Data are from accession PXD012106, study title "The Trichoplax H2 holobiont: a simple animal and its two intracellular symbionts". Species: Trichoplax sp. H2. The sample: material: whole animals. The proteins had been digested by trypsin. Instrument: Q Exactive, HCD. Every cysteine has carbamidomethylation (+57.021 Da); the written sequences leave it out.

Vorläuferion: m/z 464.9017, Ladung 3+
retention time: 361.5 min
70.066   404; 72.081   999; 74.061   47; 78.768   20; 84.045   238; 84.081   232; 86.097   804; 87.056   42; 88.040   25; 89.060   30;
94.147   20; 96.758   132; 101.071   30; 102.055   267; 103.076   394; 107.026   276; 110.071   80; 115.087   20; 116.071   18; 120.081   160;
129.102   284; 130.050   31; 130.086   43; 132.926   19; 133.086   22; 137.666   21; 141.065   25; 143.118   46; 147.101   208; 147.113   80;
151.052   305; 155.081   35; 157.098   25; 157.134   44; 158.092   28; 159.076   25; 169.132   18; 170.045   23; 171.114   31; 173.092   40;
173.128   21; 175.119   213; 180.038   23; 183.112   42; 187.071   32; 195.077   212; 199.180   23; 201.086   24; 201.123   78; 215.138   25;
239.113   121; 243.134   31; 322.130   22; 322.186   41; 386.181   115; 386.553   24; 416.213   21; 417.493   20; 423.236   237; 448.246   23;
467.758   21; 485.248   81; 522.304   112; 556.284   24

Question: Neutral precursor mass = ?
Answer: A neutral mass of 1391.683 Da follows from (m/z − 1.00728) × 3.

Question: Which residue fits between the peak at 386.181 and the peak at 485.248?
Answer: They sit 99.067 apart, and that matches valine (V) (residue mass 99.068).

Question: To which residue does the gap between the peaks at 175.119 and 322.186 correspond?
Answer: With a residue mass of 147.068, phenylalanine (F) matches the gap of 147.067.

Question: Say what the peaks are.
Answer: 175.119: y1, 322.186: y2, 423.236: y3, 522.304: y4, 239.113: b2, 386.181: b3, 485.248: b4, 556.284: b5, 158.092: y1-NH3, 74.061: a1, 72.081: imm. V, 84.045: imm. E-H2O, 102.055: imm. E, 110.071: imm. H, 120.081: imm. F

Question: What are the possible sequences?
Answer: {"THFVAEGEVTFR": "99%"}

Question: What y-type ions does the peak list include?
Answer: y1, y2, y3 and y4.